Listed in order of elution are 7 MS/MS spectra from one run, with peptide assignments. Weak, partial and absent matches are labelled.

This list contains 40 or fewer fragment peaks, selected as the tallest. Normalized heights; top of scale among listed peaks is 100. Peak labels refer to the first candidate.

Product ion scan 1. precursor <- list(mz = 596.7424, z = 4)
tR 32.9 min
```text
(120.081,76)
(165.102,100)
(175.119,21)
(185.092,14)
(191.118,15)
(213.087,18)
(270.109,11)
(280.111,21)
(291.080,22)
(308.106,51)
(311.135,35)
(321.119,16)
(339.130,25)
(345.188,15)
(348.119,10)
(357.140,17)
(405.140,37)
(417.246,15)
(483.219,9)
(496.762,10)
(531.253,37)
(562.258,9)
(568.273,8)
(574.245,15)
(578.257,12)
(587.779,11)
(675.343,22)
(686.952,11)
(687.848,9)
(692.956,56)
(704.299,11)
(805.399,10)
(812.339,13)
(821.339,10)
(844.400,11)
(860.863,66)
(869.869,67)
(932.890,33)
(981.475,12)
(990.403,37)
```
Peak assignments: 120.081 -> immonium F | 860.863 -> y14 2+ | 692.956 -> y18 3+ | 308.106 -> b2 | 990.403 -> y17 2+ | 932.890 -> y16 2+ | 175.119 -> y1 | 280.111 -> a2 | 213.087 -> PD internal | 357.140 -> PDGS internal | 417.246 -> y3 | 574.245 -> y14 3+ | 185.092 -> SP internal | 812.339 -> y13 2+ | 844.400 -> y7 | 704.299 -> y11 2+ | 270.109 -> PDG internal
Candidate: FC[Carbamidomethyl]PDGSPSEC[Carbamidomethyl]HEHAD[Dehydrated]C[Carbamidomethyl]VLER
Confidence: likely
Lower-ranked matches: n/a
Precursor neutral mass: 2382.940 Da

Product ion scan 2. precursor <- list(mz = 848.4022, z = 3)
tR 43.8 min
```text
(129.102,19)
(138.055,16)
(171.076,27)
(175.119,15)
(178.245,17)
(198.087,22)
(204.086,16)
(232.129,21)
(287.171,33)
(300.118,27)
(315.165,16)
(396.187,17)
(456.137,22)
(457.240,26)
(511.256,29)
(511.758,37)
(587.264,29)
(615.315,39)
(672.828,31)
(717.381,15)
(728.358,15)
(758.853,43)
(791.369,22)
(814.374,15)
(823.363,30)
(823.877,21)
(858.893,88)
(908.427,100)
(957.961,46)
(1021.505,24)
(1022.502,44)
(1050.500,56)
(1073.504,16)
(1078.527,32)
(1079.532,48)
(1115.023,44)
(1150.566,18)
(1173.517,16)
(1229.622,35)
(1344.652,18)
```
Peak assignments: 908.427 -> y20 2+ | 858.893 -> y19 2+ | 1050.500 -> y23 2+ | 957.961 -> y21 2+ | 1115.023 -> y24 2+ | 758.853 -> y17 2+ | 615.315 -> y14 2+ | 1229.622 -> y14 | 287.171 -> a4 | 672.828 -> y15 2+ | 457.240 -> y9-NH3 2+ | 198.087 -> b3-H2O | 129.102 -> y1-H2O | 1344.652 -> y15 | 315.165 -> b4 | 814.374 -> y18-H2O 2+ | 717.381 -> y7 | 728.358 -> b8
Candidate: ASGVEGQVVAEGN[Deamidated]DGGGGAGRPSLGSEK
Confidence: probable
Lower-ranked matches: n/a
Theoretical neutral mass: 2542.1896 Da
Protein's organism: Homo sapiens
Precursor neutral mass: 2542.185 Da

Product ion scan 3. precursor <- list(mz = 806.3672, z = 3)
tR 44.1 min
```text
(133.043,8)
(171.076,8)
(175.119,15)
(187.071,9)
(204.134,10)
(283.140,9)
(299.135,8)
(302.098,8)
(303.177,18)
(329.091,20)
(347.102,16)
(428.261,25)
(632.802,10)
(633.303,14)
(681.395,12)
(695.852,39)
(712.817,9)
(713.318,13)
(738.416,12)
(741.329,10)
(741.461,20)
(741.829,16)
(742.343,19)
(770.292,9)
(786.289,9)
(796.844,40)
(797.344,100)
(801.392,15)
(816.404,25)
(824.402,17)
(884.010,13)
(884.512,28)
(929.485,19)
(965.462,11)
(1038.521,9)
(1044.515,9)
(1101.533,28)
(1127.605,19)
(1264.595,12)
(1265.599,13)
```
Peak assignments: 695.852 -> y15 2+ | 816.404 -> y18 2+ | 738.416 -> y8 | 681.395 -> y7 | 965.462 -> y21 2+ | 204.134 -> y2 | 1038.521 -> y11 | 786.289 -> b8 | 283.140 -> GQP internal | 187.071 -> b2 | 299.135 -> P[Oxidation]GQ internal | 302.098 -> b3
Candidate: GEDGEP[Oxidation]GQPGSPGPTGENGPP[Oxidation]GPLGK
Confidence: unlikely
Lower-ranked matches: GEDGEPGQP[Oxidation]GSPGPTGENGPP[Oxidation]GPLGK (unlikely)
Precursor neutral mass: 2416.080 Da

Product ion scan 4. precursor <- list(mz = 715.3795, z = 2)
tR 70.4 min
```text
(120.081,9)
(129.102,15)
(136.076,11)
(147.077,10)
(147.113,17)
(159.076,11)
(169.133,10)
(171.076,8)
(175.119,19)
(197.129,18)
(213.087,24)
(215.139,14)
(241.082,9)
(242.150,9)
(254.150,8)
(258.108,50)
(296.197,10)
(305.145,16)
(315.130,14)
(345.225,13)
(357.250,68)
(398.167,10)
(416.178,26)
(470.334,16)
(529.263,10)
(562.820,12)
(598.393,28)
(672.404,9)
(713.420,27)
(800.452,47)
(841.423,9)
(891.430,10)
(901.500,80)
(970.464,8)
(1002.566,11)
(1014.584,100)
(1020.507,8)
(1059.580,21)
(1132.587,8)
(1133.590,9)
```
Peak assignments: 1014.584 -> y9 | 901.500 -> y8 | 357.250 -> y3 | 258.108 -> Q[Deamidated]Q internal | 800.452 -> y7 | 598.393 -> y5 | 713.420 -> y6 | 416.178 -> b4 | 197.129 -> LT-H2O internal | 147.113 -> y1 | 470.334 -> y4 | 129.102 -> y1-H2O | 315.130 -> GQ[Deamidated]Q internal | 215.139 -> LT internal | 562.820 -> y10-H2O 2+ | 159.076 -> b2 | 398.167 -> b4-H2O | 529.263 -> b5 | 242.150 -> QL internal
Candidate: TGQ[Deamidated]QLTSDQLPIK
Confidence: likely
Lower-ranked matches: TGQQ[Deamidated]LTSDQLPIK (unlikely)
Protein's organism: Homo sapiens
Precursor neutral mass: 1428.744 Da

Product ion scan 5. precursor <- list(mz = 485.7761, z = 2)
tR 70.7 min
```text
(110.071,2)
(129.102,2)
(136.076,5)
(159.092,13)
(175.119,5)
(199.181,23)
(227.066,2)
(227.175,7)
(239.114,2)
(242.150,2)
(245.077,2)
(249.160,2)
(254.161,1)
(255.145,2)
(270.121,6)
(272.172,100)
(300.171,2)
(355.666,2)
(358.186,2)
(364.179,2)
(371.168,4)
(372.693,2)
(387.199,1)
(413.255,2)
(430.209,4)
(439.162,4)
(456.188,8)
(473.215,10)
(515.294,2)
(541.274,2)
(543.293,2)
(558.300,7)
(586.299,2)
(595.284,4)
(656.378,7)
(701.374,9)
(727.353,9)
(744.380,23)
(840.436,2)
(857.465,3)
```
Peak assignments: 272.172 -> y2 | 199.181 -> a2 | 744.380 -> y5 | 159.092 -> immonium W | 473.215 -> WK[Carbamyl]D internal | 727.353 -> y5-NH3 | 558.300 -> y4 | 227.175 -> b2 | 175.119 -> y1 | 857.465 -> y6 | 255.145 -> y2-NH3 | 364.179 -> y5-NH3 2+ | 372.693 -> y5 2+ | 413.255 -> b3 | 541.274 -> y4-NH3 | 358.186 -> WK[Carbamyl] internal | 840.436 -> y6-NH3 | 586.299 -> LWK[Carbamyl]D internal | 300.171 -> LW internal | 387.199 -> y3 | 254.161 -> y2-H2O
Candidate: LLWK[Carbamyl]DPR
Confidence: probable
Lower-ranked matches: n/a
Theoretical neutral mass: 969.5396 Da
Protein's organism: Homo sapiens
Precursor neutral mass: 969.538 Da

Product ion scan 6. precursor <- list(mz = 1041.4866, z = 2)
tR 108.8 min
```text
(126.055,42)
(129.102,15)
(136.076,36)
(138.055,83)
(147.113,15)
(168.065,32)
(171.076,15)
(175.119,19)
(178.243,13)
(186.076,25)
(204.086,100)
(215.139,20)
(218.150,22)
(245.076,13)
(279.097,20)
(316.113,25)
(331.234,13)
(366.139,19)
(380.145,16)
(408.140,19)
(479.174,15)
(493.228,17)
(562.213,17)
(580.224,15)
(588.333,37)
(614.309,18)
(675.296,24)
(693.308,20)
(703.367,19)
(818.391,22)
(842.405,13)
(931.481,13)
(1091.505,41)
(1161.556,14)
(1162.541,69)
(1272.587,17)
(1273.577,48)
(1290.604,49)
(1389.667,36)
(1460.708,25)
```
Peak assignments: 1162.541 -> y11 | 1290.604 -> y12 | 1273.577 -> y12-NH3 | 1091.505 -> y10 | 588.333 -> y6 | 1389.667 -> y13 | 136.076 -> immonium Y | 1460.708 -> y14 | 316.113 -> DEA internal | 675.296 -> b6-H2O | 818.391 -> y8 | 218.150 -> y2 | 693.308 -> b6 | 279.097 -> YD internal | 215.139 -> b2 | 408.140 -> YDE internal | 703.367 -> y7 | 493.228 -> b4 | 1272.587 -> y12-H2O | 380.145 -> TYD internal | 129.102 -> y1-H2O | 147.113 -> y1 | 479.174 -> YDEA internal | 245.076 -> DE internal | 931.481 -> y9 | 331.234 -> y3
Candidate: LTYDEAVQAC[Carbamidomethyl]LN[Deamidated]DGAQ[Deamidated]IAK
Confidence: confident
Lower-ranked matches: n/a
Theoretical neutral mass: 2080.9623 Da
Protein's organism: Homo sapiens
Precursor neutral mass: 2080.959 Da

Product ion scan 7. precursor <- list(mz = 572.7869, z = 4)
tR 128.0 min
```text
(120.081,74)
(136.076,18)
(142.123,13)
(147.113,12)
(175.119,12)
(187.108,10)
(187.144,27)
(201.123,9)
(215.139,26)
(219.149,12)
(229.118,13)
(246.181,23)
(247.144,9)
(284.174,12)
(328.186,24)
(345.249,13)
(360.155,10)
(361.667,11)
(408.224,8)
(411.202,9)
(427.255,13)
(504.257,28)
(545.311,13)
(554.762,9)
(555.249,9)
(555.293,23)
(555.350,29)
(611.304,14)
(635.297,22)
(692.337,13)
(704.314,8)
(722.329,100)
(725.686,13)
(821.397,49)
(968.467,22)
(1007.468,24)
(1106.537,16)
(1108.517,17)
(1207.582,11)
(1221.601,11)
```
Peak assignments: 722.329 -> y6 | 120.081 -> immonium F | 821.397 -> y7 | 504.257 -> y4 | 187.144 -> a2 | 215.139 -> b2 | 968.467 -> y8 | 635.297 -> y5 | 136.076 -> immonium Y | 611.304 -> b10 2+ | 229.118 -> EV internal | 725.686 -> y18 3+ | 284.174 -> y2 | 147.113 -> y1 | 219.149 -> VF-CO internal | 1221.601 -> b10 | 361.667 -> y6 2+ | 187.108 -> VS internal | 411.202 -> y7 2+ | 247.144 -> VF internal | 201.123 -> EV-CO internal | 704.314 -> y6-H2O
Candidate: LTSDYLK[Carbamidomethyl]EVDVFVSMGYHK
Confidence: unlikely
Lower-ranked matches: LTSDYLKE[Carbamidomethyl]VDVFVSMGYHK (unlikely); [Carbamidomethyl]-LTSDYLKEVDVFVSMGYHK (unlikely); LTSDYLKEVD[Carbamidomethyl]VFVSMGYHK (unlikely)
Precursor neutral mass: 2287.118 Da

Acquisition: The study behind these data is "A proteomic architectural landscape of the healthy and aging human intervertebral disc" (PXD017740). The sample originates from Homo sapiens. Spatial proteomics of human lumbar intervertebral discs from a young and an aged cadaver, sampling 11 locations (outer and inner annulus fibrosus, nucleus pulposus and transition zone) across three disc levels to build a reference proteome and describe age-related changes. Sample conditions: material: intervertebral disc; extract: 4M guanidine hydrochloride extract, tryptic peptides; fraction: high pH reversed-phase fraction 2. Digestion was done with trypsin. MS/MS on Orbitrap Fusion Lumos, fragmentation by HCD.